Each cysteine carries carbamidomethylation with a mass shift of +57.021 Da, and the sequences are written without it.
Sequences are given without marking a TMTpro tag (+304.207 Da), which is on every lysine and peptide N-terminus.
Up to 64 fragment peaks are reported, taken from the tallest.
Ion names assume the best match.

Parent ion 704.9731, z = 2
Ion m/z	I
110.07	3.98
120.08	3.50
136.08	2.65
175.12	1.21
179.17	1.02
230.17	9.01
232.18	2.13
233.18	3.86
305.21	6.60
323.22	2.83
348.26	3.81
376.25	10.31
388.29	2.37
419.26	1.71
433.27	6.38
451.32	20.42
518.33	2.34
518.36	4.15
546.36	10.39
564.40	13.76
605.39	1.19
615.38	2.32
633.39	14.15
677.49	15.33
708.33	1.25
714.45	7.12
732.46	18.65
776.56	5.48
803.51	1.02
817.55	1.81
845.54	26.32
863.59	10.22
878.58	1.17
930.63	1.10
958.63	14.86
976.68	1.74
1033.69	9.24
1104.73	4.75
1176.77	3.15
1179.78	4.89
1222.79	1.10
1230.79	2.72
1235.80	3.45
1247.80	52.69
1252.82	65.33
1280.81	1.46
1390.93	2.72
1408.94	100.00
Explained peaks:
intact tag: 305.21
a1: 348.26
b1: 376.25
b2: 433.27
y1: 451.32
a3: 518.36
b3: 546.36
y2: 564.40
a4: 605.39
b4-18: 615.38
b4: 633.39
y3: 677.49
b5-18: 714.45
b5: 732.46
y4: 776.56
a6: 817.55
b6: 845.54
y5: 863.59
a7: 930.63
b7: 958.63
y6: 976.68
y7: 1033.69
p: 1408.94
Suggested sequence: AGLSVLLK
P(correct): 0.99
Runners-up: -
Modifications: only the fixed ones | Calculated monoisotopic mass: 1407.9310 Da | Cleavages seen: 7 of 7 | Protein: Phosphatidylinositol glycan anchor biosynthesis, class T (Pigt, A0A8I6GIH3) | Stretches of unproven order: none

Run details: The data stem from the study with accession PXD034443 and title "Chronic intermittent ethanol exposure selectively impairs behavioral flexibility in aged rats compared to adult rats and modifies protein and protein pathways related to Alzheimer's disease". The sample was prepared from Rattus norvegicus. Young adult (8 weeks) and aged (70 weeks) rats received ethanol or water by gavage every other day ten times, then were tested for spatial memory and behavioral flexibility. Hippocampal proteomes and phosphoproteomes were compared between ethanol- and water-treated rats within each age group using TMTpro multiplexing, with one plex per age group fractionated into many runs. Sample details: material: hippocampus; time: young adult (8 weeks old at start); tmt mix: ethanol gavage and water gavage rats; fraction: 23. Digestion enzyme: trypsin. Acquired on Q Exactive HF.